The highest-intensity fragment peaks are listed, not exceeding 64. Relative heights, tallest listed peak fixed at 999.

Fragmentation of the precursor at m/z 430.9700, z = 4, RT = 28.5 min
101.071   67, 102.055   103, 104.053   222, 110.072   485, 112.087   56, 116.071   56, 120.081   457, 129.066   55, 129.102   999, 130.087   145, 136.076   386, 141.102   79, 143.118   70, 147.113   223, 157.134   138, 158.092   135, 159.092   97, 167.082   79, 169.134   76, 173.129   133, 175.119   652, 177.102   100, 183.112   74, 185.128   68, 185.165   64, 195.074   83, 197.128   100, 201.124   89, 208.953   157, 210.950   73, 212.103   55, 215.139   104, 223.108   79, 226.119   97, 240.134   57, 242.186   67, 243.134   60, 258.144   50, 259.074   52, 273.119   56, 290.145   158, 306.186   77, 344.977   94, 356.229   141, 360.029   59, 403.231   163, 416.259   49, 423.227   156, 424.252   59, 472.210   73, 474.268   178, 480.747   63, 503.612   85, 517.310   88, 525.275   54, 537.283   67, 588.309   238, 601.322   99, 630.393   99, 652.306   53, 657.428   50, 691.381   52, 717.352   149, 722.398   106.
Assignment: M[+15.9949]QMLKLDKENAIDR, possible; else M[+15.9949]QMLKLDKENALDR, possible; else MQM[+15.9949]LKLDKENAIDR, unlikely
Fragment assignments, taking the likeliest candidate:
- 175.12: y1
- 290.15: y2
- 403.23: y3
- 474.27: y4
- 588.31: y5
- 717.35: y6
- 423.23: y7^2+
- 480.75: y8^2+
- 537.28: y9^2+
- 601.32: y10^2+
- 525.28: y13^3+
- 158.09: y1-NH3
- 273.12: y2-NH3
- 212.10: b2-CH4SO
- 259.07: b2-NH3
- 101.07: imm(Q)
- 102.06: imm(E)
- 104.05: imm(M)
- 112.09: imm(R-NH3)

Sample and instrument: In terms of species, the sample is from Homo sapiens. Experimental condition: material: fibroblast cells; treatment: interleukin 1-beta; extract: nuclear protein fraction; method: data-dependent LC-MS/MS, Q Exactive, label-free. The digesting enzyme was trypsin. Fragmentation used: HCD.